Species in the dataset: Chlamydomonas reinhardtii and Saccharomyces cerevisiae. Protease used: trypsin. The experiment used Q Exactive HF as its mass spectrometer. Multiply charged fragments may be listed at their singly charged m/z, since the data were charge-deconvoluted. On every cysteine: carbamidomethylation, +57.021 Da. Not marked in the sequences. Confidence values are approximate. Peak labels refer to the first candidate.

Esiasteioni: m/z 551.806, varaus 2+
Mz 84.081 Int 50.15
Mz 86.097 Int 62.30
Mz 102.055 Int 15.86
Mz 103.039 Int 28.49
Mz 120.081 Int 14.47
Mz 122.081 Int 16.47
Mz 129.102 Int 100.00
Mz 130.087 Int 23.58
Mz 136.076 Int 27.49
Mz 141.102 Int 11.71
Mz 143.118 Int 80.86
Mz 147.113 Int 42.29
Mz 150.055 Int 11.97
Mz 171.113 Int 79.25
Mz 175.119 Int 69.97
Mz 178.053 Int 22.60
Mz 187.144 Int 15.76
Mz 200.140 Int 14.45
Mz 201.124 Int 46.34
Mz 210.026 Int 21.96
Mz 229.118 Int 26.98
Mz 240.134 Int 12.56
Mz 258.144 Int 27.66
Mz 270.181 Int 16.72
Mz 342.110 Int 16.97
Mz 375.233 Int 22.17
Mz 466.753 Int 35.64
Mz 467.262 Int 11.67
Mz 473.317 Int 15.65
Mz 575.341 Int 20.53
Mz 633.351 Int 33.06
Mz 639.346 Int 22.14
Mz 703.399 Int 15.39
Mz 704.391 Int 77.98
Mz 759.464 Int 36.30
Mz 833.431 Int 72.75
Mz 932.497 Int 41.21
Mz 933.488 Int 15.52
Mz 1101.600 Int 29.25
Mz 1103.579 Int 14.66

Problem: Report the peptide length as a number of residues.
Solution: The peptide is 10 residues long.

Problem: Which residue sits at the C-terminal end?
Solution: Residue: arginine (R).

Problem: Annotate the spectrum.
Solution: {"84.081": "immonium K-NH3", "86.097": "immonium L/I", "102.055": "immonium E", "143.118": "a2", "171.113": "b2", "175.119": "y1", "201.124": "int. VE-CO", "229.118": "int. VE", "270.181": "b3", "466.753": "y8++", "473.317": "y4", "633.351": "y5", "704.391": "y6", "833.431": "y7", "932.497": "y8"}

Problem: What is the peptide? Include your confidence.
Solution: AVVEACGLKR
How sure: 99%

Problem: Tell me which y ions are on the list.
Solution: y1, y4, y5, y6, y7 and y8.

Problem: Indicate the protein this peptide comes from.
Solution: ATP-dependent bile acid permease (YBT1, P32386, Saccharomyces cerevisiae), residues 806 to 815.

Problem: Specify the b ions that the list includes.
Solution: b2 and b3.

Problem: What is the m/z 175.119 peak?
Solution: The ion observed at m/z 175.119 is y1. It represents the last residue (R), charge 1+.